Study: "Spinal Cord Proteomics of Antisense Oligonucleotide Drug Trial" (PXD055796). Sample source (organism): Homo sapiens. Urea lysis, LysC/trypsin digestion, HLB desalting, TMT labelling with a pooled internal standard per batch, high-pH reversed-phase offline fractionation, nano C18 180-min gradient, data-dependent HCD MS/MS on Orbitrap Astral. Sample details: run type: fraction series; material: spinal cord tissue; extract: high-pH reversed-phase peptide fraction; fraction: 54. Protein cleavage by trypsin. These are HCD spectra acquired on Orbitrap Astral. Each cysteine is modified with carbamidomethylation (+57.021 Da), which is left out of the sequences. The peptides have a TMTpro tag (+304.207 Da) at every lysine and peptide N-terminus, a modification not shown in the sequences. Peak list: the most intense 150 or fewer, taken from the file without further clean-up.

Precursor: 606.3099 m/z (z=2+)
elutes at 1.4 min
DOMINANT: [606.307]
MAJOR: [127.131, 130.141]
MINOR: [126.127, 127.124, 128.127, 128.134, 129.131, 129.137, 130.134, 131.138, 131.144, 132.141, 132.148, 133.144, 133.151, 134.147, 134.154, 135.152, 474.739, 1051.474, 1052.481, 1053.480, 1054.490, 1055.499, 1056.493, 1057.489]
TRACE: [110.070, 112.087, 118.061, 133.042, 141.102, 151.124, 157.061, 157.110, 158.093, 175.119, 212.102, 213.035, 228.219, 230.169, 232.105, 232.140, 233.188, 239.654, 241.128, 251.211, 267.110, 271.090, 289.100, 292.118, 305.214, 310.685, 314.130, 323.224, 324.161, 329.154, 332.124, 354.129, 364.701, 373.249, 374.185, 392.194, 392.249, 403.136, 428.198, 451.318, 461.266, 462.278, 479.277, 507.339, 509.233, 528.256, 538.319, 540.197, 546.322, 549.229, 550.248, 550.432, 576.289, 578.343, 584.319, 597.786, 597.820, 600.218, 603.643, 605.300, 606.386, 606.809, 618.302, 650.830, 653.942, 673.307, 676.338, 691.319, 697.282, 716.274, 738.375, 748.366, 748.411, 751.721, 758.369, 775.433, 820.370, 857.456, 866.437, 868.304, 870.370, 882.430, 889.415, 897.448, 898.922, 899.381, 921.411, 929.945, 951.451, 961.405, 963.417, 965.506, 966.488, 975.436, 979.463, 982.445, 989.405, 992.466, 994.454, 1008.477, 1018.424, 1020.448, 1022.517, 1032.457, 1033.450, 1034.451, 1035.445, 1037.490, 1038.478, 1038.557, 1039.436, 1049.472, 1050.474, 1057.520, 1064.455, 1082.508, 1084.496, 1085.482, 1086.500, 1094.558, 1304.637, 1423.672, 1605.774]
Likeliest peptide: SSVCQNGR 90%
PTMs: only the fixed ones
Chemical formula: C41[13C]7H83N15[15N]2O17S
Theoretical neutral mass: 1210.6049 Da
Error: +0.3 ppm
Matched intensity: 54%
Backbone bonds with an ion: 7 of 7
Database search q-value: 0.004
Protein's organism: Homo sapiens
Neutral mass: 1210.605 Da
Residues the ladder does not order: none
Peaks accounted for:
175.12 y1
232.14 y2
820.37 y7
392.25 b1
479.28 b2
578.34 b3
738.38 b4
866.44 b5
1037.49 b7
158.09 y1-NH3
329.15 y3-NH3
461.27 b2-H2O
597.79 precursor-NH3^2+
606.31 precursor^2+
112.09 imm. R-NH3
133.04 imm. C(cam)
305.21 tag ion
126.13 reporter
127.12 reporter
127.13 reporter
128.13 reporter
128.13 reporter
129.13 reporter
129.14 reporter
130.13 reporter
130.14 reporter
131.14 reporter
131.14 reporter
132.14 reporter
132.15 reporter
133.14 reporter
133.15 reporter
134.15 reporter
134.15 reporter
135.15 reporter
606.81 precursor^2+ M+1